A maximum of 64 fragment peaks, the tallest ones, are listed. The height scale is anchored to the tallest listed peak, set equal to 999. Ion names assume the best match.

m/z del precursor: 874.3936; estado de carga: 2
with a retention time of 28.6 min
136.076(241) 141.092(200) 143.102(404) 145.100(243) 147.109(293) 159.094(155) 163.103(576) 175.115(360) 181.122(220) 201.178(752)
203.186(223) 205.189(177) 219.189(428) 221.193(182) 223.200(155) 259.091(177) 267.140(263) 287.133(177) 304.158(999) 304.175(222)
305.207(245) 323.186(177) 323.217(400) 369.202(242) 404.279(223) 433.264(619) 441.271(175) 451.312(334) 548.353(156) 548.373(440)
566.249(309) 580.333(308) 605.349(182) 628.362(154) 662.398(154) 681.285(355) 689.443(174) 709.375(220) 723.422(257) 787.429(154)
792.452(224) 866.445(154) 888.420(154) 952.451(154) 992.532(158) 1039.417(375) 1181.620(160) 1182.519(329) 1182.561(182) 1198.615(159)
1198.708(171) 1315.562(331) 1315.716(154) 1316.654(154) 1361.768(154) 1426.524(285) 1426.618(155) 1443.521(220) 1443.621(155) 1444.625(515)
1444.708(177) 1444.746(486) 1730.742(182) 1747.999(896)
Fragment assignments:
175.115	y1+
304.158	y2+
566.249	y4+
681.285	y5+
1039.417	y8+
433.264	b1+
580.333	b2+
709.375	b3+
1182.519	b7+
1444.625	b9+
287.133	y2-NH3+
1426.618	b9-H2O+
159.094	imm W
Putative peptide: [iTRAQ8plex]-QFEGWDDFDER
Estimated probability: 0.99
Formula: C71[13C]7H106N19[15N]O26; Calculated mass: 1746.7792 Da; Precursor error: -3.8 ppm; Species: Arachis hypogaea; Measured neutral mass: 1746.773 Da

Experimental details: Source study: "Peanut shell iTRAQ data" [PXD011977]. Origin (species): Arachis hypogaea. Sample conditions: run type: fraction series; material: shell; extract: high-pH reversed-phase peptide fraction; itraq channels: mixed treatment conditions. Enzyme: trypsin. Recorded on TripleTOF 5600.